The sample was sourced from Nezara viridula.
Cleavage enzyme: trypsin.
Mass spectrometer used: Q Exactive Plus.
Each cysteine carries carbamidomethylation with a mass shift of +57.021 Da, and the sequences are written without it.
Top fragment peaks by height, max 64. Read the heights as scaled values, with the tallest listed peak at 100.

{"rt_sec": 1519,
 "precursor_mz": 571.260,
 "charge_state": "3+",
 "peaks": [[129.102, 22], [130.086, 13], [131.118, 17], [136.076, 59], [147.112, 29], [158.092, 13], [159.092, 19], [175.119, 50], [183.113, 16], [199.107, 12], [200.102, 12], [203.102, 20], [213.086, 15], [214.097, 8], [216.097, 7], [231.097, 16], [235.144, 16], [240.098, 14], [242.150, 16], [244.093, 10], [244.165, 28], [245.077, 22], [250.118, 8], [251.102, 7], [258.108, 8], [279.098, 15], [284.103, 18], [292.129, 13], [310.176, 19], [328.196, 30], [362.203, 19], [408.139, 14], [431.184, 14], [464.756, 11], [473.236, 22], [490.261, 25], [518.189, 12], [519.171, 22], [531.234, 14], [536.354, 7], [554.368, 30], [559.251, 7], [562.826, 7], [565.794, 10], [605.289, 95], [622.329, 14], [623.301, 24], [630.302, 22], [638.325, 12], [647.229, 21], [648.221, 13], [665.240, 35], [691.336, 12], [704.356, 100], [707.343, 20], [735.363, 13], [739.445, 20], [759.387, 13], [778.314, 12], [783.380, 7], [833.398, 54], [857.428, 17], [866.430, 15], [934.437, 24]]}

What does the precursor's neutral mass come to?
Computed: 1710.758 Da. Method: (m/z − 1.00728) × 3.

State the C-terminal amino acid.
Lysine, symbol K.

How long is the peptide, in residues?
Number of residues: 14.

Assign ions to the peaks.
147.112	y1 +K
362.203	y3 +NT
490.261	y4 +Q
605.289	y5 +D
704.356	y6 +V
833.398	y7 +E
934.437	y8 +T
258.108	b2 +QE
665.240	b5 +YDE
129.102	y1-H2O
130.086	y1-NH3
473.236	y4-NH3
240.098	b2-H2O
518.189	b4-H2O
519.171	b4-NH3
647.229	b5-H2O
203.102	internal-TE-CO
213.086	internal-TE-H2O
216.097	internal-NT
231.097	internal-TE
244.093	internal-DQ
245.077	internal-DE
251.102	internal-YD-CO
279.098	internal-YD
408.139	internal-EYD
136.076	immonium Y

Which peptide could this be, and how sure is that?
QEYDELTEVDQNTK
How sure: very high